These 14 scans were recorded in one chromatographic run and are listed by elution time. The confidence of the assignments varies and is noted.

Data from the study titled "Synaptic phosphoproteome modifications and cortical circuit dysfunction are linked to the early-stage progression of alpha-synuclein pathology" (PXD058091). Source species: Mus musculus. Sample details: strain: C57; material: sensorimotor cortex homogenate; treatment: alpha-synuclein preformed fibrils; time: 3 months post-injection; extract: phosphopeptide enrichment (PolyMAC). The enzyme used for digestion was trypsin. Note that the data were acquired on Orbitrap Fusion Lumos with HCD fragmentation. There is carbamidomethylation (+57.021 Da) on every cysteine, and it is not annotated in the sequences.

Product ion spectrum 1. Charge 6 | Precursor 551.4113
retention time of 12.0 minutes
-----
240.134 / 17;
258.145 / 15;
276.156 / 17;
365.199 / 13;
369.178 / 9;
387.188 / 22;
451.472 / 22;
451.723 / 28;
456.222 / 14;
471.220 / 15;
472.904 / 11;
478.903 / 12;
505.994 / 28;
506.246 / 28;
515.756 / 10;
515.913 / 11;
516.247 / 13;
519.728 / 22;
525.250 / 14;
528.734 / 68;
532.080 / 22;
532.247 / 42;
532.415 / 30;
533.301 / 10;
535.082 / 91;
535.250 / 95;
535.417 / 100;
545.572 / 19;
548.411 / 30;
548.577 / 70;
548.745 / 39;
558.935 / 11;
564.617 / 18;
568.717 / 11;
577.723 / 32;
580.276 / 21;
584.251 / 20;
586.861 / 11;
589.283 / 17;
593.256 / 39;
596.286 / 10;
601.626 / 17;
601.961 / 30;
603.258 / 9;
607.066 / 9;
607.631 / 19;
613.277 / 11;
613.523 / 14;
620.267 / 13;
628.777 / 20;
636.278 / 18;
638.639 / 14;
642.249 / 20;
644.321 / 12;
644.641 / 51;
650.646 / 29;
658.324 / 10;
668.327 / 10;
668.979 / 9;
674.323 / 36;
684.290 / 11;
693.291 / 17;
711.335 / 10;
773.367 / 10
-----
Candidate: no peptide assigned
Observed mass: 3302.424 Da

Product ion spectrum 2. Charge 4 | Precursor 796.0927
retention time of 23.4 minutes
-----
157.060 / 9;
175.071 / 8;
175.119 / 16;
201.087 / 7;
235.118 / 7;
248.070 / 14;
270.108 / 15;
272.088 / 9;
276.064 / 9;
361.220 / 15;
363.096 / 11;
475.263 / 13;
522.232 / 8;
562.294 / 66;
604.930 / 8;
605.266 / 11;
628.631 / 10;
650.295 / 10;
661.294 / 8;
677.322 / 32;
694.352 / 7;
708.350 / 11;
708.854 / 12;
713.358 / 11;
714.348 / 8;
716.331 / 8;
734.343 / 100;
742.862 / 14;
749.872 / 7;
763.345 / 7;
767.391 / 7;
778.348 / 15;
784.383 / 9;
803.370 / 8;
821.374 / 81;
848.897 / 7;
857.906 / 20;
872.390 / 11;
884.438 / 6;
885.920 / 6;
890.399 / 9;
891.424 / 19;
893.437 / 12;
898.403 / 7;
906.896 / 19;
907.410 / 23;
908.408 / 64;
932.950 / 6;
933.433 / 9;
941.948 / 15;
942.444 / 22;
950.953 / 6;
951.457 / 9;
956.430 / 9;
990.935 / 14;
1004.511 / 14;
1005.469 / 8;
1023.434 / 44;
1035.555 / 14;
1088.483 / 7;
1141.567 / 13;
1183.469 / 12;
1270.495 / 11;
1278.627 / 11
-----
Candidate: (ac)-ASSPHQQLLHHHS(ph)TEVSCDSSGDSNSVR
Confidence: 95%
Not ruled out: none
Error: +3.2 ppm
Observed mass: 3180.342 Da
Fragment annotation: 734.343 -> y7, 821.374 -> y8, 562.294 -> y5, 908.408 -> y9, 1023.434 -> y10, 677.322 -> y6, 857.906 -> b15-H3PO4^2, 891.424 -> b8, 906.896 -> b15^2, 175.119 -> y1, 778.348 -> b7, 361.220 -> y3, 270.108 -> b3-H2O, 1004.511 -> b9, 248.070 -> int(SC), 742.862 -> b13-H3PO4^2, 990.935 -> b17-H2O^2, 1141.567 -> b10, 475.263 -> y4, 708.854 -> b12^2+i, 1183.469 -> y11, 363.096 -> int(SCD), 1278.627 -> b11, 605.266 -> b15^3+i, 1270.495 -> y12, 708.350 -> b12^2, 650.295 -> b6, 276.064 -> int(CD), 956.430 -> b16^2, 890.399 -> y9-H2O, 951.457 -> b17-H3PO4^2+i, 157.060 -> int(SS-H2O), 604.930 -> b15^3, 522.232 -> b5, 803.370 -> y8-H2O, 175.071 -> int(SS), 716.331 -> y7-H2O, 1088.483 -> b19-H3PO4^2, 201.087 -> b2, 235.118 -> int(PH), 950.953 -> b17-H3PO4^2

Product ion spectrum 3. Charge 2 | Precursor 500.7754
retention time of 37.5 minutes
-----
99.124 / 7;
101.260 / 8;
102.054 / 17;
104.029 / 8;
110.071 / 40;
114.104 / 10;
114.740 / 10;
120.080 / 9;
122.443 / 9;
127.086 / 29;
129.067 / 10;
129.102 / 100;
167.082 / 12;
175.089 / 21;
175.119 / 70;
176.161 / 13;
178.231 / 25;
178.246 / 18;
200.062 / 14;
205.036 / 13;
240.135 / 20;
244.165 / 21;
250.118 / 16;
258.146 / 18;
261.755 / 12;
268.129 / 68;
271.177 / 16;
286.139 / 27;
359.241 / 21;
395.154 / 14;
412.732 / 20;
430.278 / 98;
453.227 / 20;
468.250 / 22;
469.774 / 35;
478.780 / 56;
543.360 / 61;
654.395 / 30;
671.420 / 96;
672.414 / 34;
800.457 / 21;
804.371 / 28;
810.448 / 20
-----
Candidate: unknown
Observed mass: 999.536 Da

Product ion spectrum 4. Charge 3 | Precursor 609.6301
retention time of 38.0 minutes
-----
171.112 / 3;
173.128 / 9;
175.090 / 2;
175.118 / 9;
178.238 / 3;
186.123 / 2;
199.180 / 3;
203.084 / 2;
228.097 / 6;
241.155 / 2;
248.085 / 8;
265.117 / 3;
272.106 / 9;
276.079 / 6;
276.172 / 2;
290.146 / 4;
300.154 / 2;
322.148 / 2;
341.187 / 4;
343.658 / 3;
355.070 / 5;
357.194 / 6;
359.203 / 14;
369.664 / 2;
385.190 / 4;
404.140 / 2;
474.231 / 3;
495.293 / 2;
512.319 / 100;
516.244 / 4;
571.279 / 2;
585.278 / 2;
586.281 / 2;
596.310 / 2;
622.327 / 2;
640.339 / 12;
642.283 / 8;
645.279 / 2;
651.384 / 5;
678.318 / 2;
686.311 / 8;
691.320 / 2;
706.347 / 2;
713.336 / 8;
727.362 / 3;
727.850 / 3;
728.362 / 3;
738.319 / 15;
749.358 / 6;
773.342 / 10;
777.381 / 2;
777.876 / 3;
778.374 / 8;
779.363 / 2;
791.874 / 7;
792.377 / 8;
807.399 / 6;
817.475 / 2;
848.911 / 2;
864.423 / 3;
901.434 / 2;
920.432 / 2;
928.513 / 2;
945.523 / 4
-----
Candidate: SGKYDLDFKSPDDPSR
Confidence: 30%
Not ruled out: SLEWVGDINPYYGGTR - 25%
Different peptides fit this precursor.
Observed mass: 1825.868 Da
Fragment annotation (best match): 359.203 -> y3, 773.342 -> y7, 175.118 -> y1, 686.311 -> y6, 516.244 -> y9-NH3^2, 474.231 -> y4, 343.658 -> y6^2, 779.363 -> b7, 901.434 -> y8, 571.279 -> b10^2

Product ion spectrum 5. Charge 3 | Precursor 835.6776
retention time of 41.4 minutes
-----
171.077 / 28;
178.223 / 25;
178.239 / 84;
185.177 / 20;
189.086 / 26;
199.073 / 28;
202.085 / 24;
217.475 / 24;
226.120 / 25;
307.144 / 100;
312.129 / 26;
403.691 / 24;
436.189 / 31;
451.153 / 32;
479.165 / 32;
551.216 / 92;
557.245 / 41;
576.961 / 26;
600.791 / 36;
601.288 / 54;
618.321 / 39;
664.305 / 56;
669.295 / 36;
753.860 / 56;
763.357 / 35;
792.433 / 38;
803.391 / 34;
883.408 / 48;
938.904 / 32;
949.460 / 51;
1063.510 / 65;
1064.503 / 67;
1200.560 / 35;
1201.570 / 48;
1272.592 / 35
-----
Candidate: unassigned
Observed mass: 2504.011 Da

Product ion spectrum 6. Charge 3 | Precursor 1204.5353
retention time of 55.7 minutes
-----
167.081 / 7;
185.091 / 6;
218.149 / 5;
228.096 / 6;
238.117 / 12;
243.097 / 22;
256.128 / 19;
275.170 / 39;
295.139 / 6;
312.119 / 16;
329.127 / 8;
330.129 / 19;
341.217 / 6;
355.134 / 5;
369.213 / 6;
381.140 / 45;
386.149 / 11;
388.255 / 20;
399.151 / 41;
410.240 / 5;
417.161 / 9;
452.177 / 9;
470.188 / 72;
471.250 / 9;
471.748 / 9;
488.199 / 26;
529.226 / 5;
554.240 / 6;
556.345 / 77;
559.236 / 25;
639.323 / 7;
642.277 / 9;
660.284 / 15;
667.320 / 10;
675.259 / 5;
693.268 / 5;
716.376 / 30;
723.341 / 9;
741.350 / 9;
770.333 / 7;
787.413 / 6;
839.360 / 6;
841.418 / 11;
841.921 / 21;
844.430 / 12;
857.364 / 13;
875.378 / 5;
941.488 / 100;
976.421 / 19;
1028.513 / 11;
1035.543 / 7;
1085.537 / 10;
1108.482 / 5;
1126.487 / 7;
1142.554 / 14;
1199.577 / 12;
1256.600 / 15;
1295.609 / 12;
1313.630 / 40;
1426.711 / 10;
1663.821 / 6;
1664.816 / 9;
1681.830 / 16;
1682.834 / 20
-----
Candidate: (ac)-AESSAATQSPS(ph)VSSSSSGAEPSALGGGGGSPGACPALGAK
Confidence: 20%
Not ruled out: (ac)-AESSAATQSPSVS(ph)SSSSGAEPSALGGGGGSPGACPALGAK - 20%; (ac)-AESSAATQS(ph)PSVSSSSSGAEPSALGGGGGSPGACPALGAK - 15%; (ac)-AESSAATQSPSVSS(ph)SSSGAEPSALGGGGGSPGACPALGAK - 10%
The fragments leave the site open.
Observed mass: 3610.584 Da
Fragment annotation (best match): 941.488 -> y10, 556.345 -> y6, 470.188 -> b5-H2O, 399.151 -> b4-H2O, 1313.630 -> y16, 275.170 -> y3, 716.376 -> y7, 488.199 -> b5, 559.236 -> b6, 243.097 -> b2, 841.921 -> y20^2+i, 388.255 -> y4, 1682.834 -> y20+i, 330.129 -> b3, 256.128 -> int(PSA), 312.119 -> b3-H2O, 1681.830 -> y20, 660.284 -> b7, 1256.600 -> y15, 1142.554 -> y13, 857.364 -> b9-H2O, 1295.609 -> y16-H2O, 238.117 -> int(PSA-H2O), 844.430 -> y9, 1199.577 -> y14, 1028.513 -> y11, 841.418 -> y20^2, 386.149 -> int(PGAC), 1426.711 -> y17, 1085.537 -> y12, 471.748 -> y10^2+i, 1664.816 -> y20-NH3, 417.161 -> b4, 471.250 -> y10^2, 642.277 -> b7-H2O, 329.127 -> int(ACP), 770.333 -> b8-H2O, 167.081 -> int(SP-H2O), 369.213 -> int(PSAL), 554.240 -> int(PGACPA), 787.413 -> y8, 185.091 -> int(SP), 1663.821 -> y20-H2O, 875.378 -> b9, 410.240 -> int(PALGA), 218.149 -> y2

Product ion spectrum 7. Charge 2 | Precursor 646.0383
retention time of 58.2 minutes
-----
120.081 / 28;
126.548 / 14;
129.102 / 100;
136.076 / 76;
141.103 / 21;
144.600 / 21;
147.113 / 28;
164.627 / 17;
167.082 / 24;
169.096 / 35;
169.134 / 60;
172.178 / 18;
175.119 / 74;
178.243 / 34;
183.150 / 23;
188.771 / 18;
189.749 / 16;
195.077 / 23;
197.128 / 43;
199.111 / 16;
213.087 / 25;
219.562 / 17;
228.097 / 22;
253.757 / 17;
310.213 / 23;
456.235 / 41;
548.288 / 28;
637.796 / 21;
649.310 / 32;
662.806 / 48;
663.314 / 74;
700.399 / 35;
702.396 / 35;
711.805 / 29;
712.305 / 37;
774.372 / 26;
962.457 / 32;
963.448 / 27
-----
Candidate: no peptide assigned
Observed mass: 1290.062 Da

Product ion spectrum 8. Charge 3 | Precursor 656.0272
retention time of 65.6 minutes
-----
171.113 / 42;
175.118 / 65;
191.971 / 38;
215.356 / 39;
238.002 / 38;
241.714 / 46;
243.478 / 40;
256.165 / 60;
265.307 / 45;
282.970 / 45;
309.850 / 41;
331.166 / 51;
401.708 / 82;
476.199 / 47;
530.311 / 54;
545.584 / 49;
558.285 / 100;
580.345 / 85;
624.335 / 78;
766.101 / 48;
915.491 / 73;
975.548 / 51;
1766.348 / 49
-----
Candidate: unassigned
Observed mass: 1965.060 Da

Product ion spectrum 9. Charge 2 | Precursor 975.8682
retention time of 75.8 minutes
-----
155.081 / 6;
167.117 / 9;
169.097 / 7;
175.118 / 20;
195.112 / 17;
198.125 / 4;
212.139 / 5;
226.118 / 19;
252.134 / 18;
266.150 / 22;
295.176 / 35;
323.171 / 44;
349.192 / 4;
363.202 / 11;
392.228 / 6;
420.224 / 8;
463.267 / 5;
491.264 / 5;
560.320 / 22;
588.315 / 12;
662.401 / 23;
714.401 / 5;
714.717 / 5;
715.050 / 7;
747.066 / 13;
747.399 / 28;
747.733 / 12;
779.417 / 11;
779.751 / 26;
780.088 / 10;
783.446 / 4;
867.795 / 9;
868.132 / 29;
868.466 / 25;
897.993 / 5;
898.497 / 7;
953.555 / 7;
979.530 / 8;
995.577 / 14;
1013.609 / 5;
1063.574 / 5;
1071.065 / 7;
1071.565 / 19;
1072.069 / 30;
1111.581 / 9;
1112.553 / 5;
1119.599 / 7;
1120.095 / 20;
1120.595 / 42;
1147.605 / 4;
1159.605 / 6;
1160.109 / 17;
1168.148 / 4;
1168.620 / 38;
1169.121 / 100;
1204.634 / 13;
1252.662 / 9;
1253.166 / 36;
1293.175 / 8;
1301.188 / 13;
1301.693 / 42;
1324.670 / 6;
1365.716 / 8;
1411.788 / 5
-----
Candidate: no reliable match
Observed mass: 1949.722 Da

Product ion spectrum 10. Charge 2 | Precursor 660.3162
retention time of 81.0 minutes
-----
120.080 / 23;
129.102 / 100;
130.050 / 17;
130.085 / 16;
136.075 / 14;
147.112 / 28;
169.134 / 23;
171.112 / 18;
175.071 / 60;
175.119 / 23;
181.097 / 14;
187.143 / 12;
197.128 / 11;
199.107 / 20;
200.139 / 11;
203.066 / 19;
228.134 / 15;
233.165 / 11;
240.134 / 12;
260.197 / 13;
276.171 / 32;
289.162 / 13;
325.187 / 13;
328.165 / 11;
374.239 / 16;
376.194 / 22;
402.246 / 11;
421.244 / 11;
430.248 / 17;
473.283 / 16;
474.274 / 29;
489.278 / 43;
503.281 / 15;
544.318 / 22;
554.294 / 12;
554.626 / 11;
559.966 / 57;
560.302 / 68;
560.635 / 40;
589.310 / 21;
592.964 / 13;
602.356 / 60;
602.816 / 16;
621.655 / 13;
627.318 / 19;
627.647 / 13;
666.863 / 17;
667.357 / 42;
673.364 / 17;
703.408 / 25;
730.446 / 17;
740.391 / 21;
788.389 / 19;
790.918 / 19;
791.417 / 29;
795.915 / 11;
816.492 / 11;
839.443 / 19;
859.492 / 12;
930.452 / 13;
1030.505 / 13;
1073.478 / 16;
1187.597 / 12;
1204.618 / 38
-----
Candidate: unknown
Observed mass: 1318.618 Da
Some peaks fit a peptide that may have been co-isolated: AGPVQVLIVKDDHSFELDEAALNR (4+, m/z 659.85): 175.119 -> y1, 289.162 -> y2, 325.187 -> b4, 402.246 -> y3, 473.283 -> y4, 544.318 -> y5, 673.364 -> y6, 788.389 -> y7

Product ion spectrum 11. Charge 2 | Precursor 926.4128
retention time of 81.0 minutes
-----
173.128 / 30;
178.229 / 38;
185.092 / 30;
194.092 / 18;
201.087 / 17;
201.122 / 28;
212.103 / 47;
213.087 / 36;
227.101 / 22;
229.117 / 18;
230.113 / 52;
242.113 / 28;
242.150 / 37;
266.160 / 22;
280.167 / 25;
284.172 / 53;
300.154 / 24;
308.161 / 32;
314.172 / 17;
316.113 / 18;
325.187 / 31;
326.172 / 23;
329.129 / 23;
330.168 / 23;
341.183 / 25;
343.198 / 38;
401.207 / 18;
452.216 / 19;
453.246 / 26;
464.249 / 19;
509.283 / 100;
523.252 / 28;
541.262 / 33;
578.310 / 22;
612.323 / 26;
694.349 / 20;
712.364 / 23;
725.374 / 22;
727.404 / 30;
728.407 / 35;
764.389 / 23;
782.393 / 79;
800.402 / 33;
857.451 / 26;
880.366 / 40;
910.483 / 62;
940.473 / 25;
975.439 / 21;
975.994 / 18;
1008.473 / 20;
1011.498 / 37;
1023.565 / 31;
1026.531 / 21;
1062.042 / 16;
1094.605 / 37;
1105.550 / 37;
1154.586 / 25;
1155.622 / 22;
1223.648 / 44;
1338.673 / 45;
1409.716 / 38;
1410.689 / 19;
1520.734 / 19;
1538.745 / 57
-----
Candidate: unidentified
Observed mass: 1850.811 Da

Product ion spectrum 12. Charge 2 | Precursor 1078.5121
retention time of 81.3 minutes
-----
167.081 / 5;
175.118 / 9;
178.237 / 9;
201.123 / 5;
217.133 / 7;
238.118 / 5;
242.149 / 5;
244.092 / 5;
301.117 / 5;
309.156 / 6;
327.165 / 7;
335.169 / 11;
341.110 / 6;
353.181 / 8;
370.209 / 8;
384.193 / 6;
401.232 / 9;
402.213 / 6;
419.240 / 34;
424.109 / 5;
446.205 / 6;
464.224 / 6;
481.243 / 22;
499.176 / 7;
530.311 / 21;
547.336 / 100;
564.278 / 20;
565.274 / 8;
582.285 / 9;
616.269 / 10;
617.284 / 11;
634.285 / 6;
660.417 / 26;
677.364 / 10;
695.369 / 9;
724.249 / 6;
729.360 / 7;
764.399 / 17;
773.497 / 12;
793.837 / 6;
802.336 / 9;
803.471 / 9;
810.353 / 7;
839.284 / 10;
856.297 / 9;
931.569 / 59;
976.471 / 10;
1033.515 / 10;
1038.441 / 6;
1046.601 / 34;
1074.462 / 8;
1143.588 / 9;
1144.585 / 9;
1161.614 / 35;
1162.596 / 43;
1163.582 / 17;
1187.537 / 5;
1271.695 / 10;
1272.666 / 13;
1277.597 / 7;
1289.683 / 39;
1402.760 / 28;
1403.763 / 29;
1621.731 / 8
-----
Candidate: unassigned
Observed mass: 2155.010 Da

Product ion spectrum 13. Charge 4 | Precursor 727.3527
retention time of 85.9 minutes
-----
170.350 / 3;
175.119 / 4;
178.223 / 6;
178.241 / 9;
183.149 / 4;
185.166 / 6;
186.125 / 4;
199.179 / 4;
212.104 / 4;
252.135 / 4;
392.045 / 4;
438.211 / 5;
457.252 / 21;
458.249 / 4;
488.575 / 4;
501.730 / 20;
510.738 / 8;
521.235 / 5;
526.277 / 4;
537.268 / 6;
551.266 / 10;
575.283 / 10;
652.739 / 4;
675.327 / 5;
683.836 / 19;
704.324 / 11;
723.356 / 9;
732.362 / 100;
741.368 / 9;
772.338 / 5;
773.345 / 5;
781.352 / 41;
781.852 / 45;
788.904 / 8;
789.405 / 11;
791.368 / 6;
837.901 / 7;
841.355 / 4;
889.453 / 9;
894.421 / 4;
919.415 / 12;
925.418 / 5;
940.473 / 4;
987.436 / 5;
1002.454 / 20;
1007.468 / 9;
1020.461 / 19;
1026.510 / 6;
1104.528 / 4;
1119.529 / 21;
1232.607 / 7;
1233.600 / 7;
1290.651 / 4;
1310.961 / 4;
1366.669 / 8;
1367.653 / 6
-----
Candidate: QTDRHVFETESLPAS(ph)NQSSGRKPVR
Confidence: 20%
Not ruled out: QTDRHVFETESLPASNQSS(ph)GRKPVR - 15%; QTDRHVFETESLPASNQS(ph)SGRKPVR - 15%
The fragments leave the site open.
Observed mass: 2905.382 Da
Fragment annotation (best match): 732.362 -> y13^2, 683.836 -> y12^2, 789.405 -> y14^2+i, 723.356 -> y13-H2O^2, 788.904 -> y14^2, 1366.669 -> y12, 675.327 -> y12-NH3^2, 186.125 -> y3^2, 526.277 -> y14^3, 488.575 -> y13^3, 175.119 -> y1, 212.104 -> b2-H2O

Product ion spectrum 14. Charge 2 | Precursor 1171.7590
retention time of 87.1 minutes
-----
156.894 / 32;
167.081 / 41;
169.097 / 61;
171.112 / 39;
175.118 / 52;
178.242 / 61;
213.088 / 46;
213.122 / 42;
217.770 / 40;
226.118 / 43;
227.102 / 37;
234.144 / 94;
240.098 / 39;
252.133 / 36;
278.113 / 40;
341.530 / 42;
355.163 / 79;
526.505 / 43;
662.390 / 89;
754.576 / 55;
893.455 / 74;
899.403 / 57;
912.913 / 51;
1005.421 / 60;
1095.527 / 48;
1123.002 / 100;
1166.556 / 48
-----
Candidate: no peptide assigned
Observed mass: 2341.503 Da